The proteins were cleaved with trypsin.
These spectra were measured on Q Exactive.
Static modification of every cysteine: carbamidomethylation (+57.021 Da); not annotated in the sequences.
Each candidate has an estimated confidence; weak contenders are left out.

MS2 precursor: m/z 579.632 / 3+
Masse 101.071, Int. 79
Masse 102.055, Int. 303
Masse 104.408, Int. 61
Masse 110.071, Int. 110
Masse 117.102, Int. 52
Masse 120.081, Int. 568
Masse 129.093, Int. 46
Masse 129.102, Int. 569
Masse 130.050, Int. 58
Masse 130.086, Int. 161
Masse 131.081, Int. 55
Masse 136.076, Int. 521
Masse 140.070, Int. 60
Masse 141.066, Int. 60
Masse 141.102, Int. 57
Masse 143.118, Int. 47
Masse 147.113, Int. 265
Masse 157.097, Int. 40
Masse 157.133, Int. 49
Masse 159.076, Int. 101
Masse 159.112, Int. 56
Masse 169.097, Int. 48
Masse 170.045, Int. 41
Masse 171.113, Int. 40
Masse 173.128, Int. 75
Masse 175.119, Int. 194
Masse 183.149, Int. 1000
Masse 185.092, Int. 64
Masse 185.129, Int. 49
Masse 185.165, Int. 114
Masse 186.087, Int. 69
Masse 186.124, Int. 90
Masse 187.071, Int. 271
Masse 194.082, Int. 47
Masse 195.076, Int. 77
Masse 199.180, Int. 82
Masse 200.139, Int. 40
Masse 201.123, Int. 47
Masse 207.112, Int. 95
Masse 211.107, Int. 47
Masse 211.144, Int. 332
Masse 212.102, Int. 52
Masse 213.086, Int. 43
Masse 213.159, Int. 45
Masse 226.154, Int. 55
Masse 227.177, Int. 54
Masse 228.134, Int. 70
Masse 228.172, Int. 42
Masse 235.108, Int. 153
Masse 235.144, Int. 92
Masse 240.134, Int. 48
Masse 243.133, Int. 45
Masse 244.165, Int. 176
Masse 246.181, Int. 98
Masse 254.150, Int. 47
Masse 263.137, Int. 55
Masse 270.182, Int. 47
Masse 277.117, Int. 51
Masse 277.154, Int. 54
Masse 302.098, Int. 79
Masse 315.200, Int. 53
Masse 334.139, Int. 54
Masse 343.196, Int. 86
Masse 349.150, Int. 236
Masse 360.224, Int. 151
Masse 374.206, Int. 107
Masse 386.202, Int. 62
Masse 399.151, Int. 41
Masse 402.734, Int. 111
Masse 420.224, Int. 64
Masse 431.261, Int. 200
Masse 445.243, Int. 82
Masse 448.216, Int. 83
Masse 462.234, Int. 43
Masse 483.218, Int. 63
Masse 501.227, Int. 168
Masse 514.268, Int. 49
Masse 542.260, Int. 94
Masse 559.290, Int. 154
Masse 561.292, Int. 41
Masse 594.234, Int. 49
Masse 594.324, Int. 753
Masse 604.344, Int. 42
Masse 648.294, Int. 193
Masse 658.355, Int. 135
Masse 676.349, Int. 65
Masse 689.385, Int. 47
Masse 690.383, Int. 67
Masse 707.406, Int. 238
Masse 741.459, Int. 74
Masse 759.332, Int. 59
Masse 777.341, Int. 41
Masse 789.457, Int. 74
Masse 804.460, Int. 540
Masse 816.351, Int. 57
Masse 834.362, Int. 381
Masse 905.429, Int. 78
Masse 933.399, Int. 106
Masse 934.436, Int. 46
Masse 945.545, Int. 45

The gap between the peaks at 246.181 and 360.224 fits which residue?
It works out to 114.043, which fits asparagine (N) (residue mass 114.043).

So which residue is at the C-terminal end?
K = lysine.

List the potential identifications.
KAGEDFEGVPIYANVK - 99%

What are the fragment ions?
m/z 102.06: immonium E
m/z 120.08: b3-H2O^2
m/z 129.10: y1-H2O
m/z 130.09: y1-NH3
m/z 136.08: immonium Y
m/z 147.11: y1
m/z 157.10: int GV
m/z 159.08: int GE-CO
m/z 183.15: int PI-CO
m/z 185.09: b4-NH3^2
m/z 186.09: int AN
m/z 187.07: int GE
m/z 200.14: b2
m/z 207.11: int YA-CO
m/z 211.14: int PI
m/z 228.17: y2-H2O
m/z 235.11: int YA
m/z 240.13: b3-NH3
m/z 246.18: y2
m/z 254.15: int GVP
m/z 277.12: int FE
m/z 277.15: int IY
m/z 302.10: int GED
m/z 334.14: int FEG
m/z 343.20: y3-NH3
m/z 349.15: int YAN
m/z 360.22: y3
m/z 374.21: int PIY
m/z 386.20: b4
m/z 402.73: y7^2
m/z 431.26: y4
m/z 445.24: int PIYA
m/z 448.22: int YANV
m/z 462.23: int IYAN
m/z 483.22: b5-H2O
m/z 501.23: b5
m/z 559.29: int PIYAN
m/z 594.32: y5
m/z 648.29: b6
m/z 658.36: int PIYANV
m/z 676.35: y12^2
m/z 690.38: y6-NH3
m/z 707.41: y6
m/z 759.33: b7-H2O
m/z 777.34: b7
m/z 804.46: y7
m/z 816.35: b8-H2O
m/z 834.36: b8

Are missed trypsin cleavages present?
n = 1; after K1.

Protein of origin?
Succinate--CoA ligase [ADP-forming] subunit alpha (sucD, A0ABR4RC28), residues 46 to 61.

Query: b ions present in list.
b2, b4, b5, b6, b7 and b8.